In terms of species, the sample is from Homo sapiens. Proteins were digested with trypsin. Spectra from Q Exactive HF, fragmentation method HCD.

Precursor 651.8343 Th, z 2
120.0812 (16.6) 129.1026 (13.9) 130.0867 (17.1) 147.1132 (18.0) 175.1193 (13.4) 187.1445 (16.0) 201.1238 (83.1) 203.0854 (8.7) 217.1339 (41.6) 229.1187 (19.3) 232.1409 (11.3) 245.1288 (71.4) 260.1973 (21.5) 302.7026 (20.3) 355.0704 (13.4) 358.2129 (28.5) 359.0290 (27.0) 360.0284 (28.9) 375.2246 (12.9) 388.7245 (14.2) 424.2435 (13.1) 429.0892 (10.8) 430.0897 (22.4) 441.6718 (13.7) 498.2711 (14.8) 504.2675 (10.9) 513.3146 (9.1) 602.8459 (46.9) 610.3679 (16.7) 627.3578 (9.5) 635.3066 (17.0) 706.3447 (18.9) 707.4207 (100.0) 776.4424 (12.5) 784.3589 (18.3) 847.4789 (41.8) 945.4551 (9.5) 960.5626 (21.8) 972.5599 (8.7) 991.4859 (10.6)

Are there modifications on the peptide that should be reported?
Yes. Present: phosphorylation on S5.

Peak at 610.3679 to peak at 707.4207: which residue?
A gap of 97.0528 fits proline (P), residue mass 97.0528.

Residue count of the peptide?
It has 12 residues.

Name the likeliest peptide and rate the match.
PFLAS(ph)PPPALGR (near certain)

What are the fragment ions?
imm F	120.0812
y1	175.1193
a2	217.1339
y2	232.1409
b2	245.1288
b3	358.2129
y8-H3PO4^2+	388.7245
y9-H3PO4^2+	424.2435
b5-H3PO4	498.2711
y5	513.3146
prec-H3PO4^2+	602.8459
y6	610.3679
y7	707.4207
y8-H3PO4	776.4424
y9-H3PO4	847.4789
y9	945.4551
y10-H3PO4	960.5626

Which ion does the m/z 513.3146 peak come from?
The signal at m/z 513.3146 corresponds to y5, namely the last 5 residues (PALGR), charge 1+.

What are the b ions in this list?
b2 and b3.